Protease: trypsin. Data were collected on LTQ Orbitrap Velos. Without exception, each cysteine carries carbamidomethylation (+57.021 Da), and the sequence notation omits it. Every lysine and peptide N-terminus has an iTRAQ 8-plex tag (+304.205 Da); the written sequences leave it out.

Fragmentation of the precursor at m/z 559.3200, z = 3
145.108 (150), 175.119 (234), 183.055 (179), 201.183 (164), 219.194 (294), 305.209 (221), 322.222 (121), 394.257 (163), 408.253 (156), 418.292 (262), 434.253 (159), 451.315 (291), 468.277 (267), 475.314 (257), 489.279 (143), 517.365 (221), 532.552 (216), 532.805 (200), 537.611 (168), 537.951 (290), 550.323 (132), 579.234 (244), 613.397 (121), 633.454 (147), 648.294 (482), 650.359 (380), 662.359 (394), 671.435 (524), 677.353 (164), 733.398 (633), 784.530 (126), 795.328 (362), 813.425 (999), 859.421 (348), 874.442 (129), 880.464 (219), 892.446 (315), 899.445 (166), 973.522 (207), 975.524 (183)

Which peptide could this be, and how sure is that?
LGPVLGGTSTGTVGR
Estimated probability: 0.90

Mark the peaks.
y1+: 175.119
whole tag: 305.209
b1+: 418.292
b2+: 475.314
y5+: 489.279
b4+: 671.435
y7+: 677.353
b5+: 784.530
y10-H2O+: 874.442
y10+: 892.446